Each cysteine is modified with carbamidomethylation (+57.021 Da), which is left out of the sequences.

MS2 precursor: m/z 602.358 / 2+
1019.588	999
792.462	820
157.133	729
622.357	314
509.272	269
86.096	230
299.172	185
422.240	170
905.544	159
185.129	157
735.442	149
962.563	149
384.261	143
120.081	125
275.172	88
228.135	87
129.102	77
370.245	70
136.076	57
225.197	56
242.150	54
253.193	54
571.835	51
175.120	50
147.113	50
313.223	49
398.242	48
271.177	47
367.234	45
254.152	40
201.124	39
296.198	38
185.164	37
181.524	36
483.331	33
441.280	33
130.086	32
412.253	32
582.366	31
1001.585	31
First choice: ALGGLGLLSFGAK
Assignment confidence: high
Modifications: none
Elemental formula: C56H94N14O15
Calculated mass: 1202.7023 Da
Cleavages seen: 10 of 12
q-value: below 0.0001
From protein: K(+) efflux antiporter 3 (KIW84_072687, A0A9D4VLY1)
Location: 304-316
Organism: Pisum sativum
Observed mass: 1202.701 Da
Stretches of unproven order: A1-L2, G11-A12
Explained peaks:
  147.113 y1
  275.172 y3
  422.240 y4
  509.272 y5
  622.357 y6
  735.442 y7
  792.462 y8
  905.544 y9
  962.563 y10
  1019.588 y11
  185.129 b2
  242.150 b3
  299.172 b4
  412.253 b5
  582.366 b7
  129.102 y1-H2O
  130.086 y1-NH3
  201.124 y2-NH3
  1001.585 y11-H2O
  157.133 a2
  271.177 a4
  384.261 a5
  228.135 internal LGG
  86.096 immonium L/I
  120.081 immonium F

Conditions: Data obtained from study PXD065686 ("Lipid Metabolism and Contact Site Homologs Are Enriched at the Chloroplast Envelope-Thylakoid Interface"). The sample under study is from Lathyrus oleraceus. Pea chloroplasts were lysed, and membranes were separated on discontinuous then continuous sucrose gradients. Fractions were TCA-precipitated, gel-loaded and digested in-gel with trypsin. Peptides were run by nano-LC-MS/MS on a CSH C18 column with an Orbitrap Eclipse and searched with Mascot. The sample: material: chloroplast membrane fraction; extract: sucrose gradient membrane fraction, in-gel tryptic digest. The sample was digested using trypsin. Mass spectrometer: Orbitrap Eclipse.